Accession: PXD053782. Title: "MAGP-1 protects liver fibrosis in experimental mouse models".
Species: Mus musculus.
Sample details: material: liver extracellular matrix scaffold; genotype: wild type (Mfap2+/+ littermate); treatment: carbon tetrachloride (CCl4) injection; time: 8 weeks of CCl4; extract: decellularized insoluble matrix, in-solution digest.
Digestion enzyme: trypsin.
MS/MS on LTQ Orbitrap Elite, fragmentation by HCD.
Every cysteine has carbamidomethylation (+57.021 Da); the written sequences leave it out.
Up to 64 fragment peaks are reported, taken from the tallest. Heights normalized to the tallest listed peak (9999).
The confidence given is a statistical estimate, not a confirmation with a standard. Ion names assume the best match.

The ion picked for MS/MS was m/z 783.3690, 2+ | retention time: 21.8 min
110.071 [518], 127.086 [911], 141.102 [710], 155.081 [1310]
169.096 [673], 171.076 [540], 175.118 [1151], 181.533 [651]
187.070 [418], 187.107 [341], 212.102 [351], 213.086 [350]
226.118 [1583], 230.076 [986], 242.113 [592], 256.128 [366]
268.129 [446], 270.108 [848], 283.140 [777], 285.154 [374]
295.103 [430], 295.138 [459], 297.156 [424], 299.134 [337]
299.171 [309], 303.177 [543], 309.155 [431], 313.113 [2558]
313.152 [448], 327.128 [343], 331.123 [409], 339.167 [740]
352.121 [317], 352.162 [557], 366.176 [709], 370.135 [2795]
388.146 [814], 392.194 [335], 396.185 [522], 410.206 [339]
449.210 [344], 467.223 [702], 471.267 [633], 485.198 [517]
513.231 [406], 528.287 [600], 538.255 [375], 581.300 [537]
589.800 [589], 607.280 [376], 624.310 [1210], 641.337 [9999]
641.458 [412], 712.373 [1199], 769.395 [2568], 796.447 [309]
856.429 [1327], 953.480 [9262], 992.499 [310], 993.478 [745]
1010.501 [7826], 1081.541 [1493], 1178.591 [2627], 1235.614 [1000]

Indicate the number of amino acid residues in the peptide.
Number of residues: 18.

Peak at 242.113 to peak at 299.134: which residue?
The residue mass of glycine (G) is 57.021, which matches the gap of 57.021.

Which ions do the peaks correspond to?
175.12 [y1 +R] | 641.34 [y7] | 712.37 [y8 +A] | 769.40 [y9 +G] | 856.43 [y10 +S] | 953.48 [y11 +P] | 1010.50 [y12 +G] | 242.11 [b3 +GSP] | 299.13 [b4 +G] | 624.31 [y7-NH3] | 992.50 [y12-H2O] | 993.48 [y12-NH3] | 127.09 [int PG-CO] | 141.10 [int PA-CO] | 155.08 [int PG] | 169.10 [int PA] | 187.07 [int GE] | 226.12 [int GPA] | 283.14 [int QGP] | 313.15 [int PSGA]

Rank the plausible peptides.
GSPGEQGPSGASGPAGPR
Estimated probability: 99%
Lower-ranked matches: none in contention

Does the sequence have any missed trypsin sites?
Count: 0.

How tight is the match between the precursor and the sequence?
Computed m/z 783.3688, giving +0.3 ppm error.